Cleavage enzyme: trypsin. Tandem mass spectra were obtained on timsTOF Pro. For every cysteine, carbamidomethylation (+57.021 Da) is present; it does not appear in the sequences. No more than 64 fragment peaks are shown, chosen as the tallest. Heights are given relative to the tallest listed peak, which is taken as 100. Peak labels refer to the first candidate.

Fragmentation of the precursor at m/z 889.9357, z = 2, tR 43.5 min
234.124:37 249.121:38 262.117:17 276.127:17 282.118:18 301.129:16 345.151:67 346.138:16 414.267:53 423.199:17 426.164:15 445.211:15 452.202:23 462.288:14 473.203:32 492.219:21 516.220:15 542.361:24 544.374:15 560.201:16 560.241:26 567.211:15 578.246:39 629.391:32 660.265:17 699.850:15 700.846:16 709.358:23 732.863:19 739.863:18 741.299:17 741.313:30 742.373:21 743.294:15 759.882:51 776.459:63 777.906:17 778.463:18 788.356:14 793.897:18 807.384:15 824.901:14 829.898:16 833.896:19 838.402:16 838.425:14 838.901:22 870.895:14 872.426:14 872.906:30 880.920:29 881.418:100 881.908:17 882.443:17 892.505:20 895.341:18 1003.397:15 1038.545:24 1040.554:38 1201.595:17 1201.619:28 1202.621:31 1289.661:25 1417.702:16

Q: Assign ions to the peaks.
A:
m/z 414.267: y4
m/z 542.361: y5
m/z 629.391: y6
m/z 776.459: y7
m/z 1038.545: y9
m/z 1201.619: y10
m/z 262.117: b2
m/z 578.246: b5
m/z 741.313: b6
m/z 1003.397: b8
m/z 699.850: y12-H2O++
m/z 345.151: b3-H2O
m/z 346.138: b3-NH3
m/z 473.203: b4-H2O
m/z 560.241: b5-H2O
m/z 234.124: a2
m/z 880.920: precursor-H2O++
m/z 881.418: precursor-NH3++
m/z 426.164: internal YFD
m/z 1202.621: y10 13C

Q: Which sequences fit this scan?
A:
1. NFTQSYFDFSKPGIK	99%

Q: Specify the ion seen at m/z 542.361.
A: m/z 542.361 is assigned as y5, that is, the last 5 residues (KPGIK), charge 1+.

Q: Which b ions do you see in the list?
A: b2, b5, b6 and b8.